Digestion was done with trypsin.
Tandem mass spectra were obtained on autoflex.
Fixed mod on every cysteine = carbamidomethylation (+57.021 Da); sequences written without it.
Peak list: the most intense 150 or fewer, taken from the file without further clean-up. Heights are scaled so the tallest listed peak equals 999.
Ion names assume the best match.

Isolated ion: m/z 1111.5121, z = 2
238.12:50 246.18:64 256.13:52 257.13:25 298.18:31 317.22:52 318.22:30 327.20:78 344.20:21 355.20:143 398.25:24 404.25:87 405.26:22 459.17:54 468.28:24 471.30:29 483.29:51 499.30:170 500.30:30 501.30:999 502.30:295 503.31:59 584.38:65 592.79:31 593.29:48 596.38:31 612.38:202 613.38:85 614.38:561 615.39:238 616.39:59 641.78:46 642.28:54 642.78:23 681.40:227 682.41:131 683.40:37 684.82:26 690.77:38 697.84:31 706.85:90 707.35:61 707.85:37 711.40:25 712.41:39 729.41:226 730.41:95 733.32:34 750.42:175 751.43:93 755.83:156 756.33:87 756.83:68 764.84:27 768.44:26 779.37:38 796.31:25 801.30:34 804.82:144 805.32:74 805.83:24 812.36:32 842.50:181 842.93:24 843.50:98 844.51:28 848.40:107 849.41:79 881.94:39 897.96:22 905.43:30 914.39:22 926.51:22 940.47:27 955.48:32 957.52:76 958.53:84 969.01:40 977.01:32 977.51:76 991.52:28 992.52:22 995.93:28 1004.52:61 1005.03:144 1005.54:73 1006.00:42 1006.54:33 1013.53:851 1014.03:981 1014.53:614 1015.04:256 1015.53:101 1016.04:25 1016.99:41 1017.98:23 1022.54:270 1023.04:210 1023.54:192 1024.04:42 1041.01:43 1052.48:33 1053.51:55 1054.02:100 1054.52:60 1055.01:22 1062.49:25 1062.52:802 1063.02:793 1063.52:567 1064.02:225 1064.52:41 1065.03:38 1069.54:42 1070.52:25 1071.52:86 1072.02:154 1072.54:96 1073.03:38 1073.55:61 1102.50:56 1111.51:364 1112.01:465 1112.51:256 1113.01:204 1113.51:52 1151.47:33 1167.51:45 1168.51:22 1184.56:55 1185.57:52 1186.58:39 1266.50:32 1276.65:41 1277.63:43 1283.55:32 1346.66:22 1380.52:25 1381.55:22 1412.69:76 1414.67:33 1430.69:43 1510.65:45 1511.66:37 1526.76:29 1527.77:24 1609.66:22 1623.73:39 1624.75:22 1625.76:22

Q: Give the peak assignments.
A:
mz,ion
238.12,int PSA-H2O
246.18,y2
256.13,int PSA
298.18,int LPS
317.22,y3
355.20,int PSAV
398.25,int LQR
404.25,y4
405.26,y4+i
459.17,int DDID
471.30,a4
483.29,y5-H2O
499.30,b4
500.30,b4+i
501.30,y5
502.30,y5+i
503.31,y5+2i
584.38,a5
596.38,y6-H2O
612.38,b5
613.38,b5+i
614.38,y6
615.39,y6+i
616.39,y6+2i
641.78,b11-H3PO4^2
642.28,b11-H3PO4^2+i
642.78,b11-H3PO4^2+2i
681.40,b6-H3PO4
682.41,b6-H3PO4+i
690.77,b11^2
711.40,y7-H2O
729.41,y7
730.41,y7+i
755.83,b13-H3PO4^2
756.33,b13-H3PO4^2+i
756.83,b13-H3PO4^2+2i
779.37,b6
796.31,b13-NH3^2
804.82,b13^2
805.32,b13^2+i
812.36,b14-H3PO4^2
842.50,y8
843.50,y8+i
844.51,y8+2i
848.40,b7-H3PO4
849.41,b7-H3PO4+i
905.43,b8-H3PO4
957.52,y9
958.53,y9+i
995.93,y17-NH3^2
1052.48,b9-H3PO4
1062.52,precursor-H3PO4^2
1063.02,precursor-H3PO4^2+i
1063.52,precursor-H3PO4^2+2i
1064.02,precursor-H3PO4^2+3i
1072.54,y10
1102.50,precursor-H2O^2
1111.51,precursor^2
1112.01,precursor^2+i
1112.51,precursor^2+2i
1113.01,precursor^2+3i
1167.51,b10-H3PO4
1168.51,b10-H3PO4+i
1276.65,y12
1380.52,b11
1510.65,b13-H3PO4
1511.66,b13-H3PO4+i
1623.73,b14-H3PO4

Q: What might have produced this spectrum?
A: TLQRLS[Phospho]S[Phospho]GFDDIDLPSAVK, 0.98

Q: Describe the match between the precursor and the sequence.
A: +1.2 ppm, based on a calculated m/z of 1111.5107.

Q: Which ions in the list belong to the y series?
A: y2, y3, y4, y5, y6, y7, y8, y9, y10 and y12.